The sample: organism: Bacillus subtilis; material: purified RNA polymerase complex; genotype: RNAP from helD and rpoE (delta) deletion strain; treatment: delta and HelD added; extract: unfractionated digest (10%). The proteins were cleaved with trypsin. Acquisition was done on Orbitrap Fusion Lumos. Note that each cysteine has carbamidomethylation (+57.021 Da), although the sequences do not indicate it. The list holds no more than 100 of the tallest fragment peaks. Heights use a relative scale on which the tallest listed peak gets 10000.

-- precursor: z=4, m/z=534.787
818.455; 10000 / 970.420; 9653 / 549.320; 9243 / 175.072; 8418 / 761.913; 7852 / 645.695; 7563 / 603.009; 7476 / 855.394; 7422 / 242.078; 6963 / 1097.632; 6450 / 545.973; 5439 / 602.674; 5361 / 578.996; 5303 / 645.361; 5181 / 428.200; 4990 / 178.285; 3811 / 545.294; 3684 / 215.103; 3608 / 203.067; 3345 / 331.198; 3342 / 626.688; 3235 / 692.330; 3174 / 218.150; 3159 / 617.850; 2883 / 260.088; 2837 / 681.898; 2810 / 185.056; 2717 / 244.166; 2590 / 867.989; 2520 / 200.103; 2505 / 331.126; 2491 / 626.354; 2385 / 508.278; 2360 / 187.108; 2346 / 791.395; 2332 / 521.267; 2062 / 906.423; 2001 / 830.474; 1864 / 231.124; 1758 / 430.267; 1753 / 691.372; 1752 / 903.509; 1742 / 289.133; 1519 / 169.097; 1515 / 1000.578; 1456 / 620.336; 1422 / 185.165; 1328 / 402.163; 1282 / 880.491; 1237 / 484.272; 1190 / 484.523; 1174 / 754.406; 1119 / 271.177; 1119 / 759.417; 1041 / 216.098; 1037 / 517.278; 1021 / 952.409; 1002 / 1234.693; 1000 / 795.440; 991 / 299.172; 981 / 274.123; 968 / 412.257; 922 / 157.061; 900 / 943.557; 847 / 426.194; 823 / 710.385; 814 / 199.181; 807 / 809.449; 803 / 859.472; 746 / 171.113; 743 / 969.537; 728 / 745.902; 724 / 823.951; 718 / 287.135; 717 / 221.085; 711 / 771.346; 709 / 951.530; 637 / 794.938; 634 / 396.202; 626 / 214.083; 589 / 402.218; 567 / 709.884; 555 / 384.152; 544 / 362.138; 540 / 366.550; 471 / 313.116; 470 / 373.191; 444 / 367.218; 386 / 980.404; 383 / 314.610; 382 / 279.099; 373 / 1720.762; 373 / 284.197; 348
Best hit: DSGAAVICKHPGIVERVEAK, probability 99%
Modified residues: only the fixed ones
Molecular formula: C91H154N28O29S
Calculated mass: 2135.1157 Da
Bonds covered: 13 of 19
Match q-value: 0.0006
Order not shown by the fragments: D1-S2, V14-E18, A19-K20
Interpreted peaks:
818.455 y14++
549.320 y10++
175.072 a2+
761.913 y13++
645.695 y18+++ isotope
603.009 y16+++ isotope
242.078 b3-H2O+
1097.632 y10+
545.973 y14+++
602.674 y16+++
578.996 y15+++
645.361 y18+++
203.067 b2+
626.688 y17+++ isotope
218.150 y2+
617.850 y11++
260.088 b3+
681.898 y12++
185.056 b2-H2O+
867.989 y15++
200.103 int. GAA
331.126 b4+
626.354 y17+++
508.278 y13+++
830.474 y7+
903.509 y16++
289.133 int. CK
1000.578 y9+
402.163 b5+
484.272 y18++++
484.523 y18++++ isotope
216.098 int. SGA
1234.693 y11+
299.172 int. GAAV
274.123 int. IC
943.557 y8+
426.194 int. CKH
809.449 y14-H2O++
859.472 y15-NH3++
171.113 int. AV
287.135 int. SGAA
402.218 int. ICK
384.152 b5-H2O+
366.550 y10+++
313.116 b4-H2O+
373.191 int. VIC
284.197 int. AVI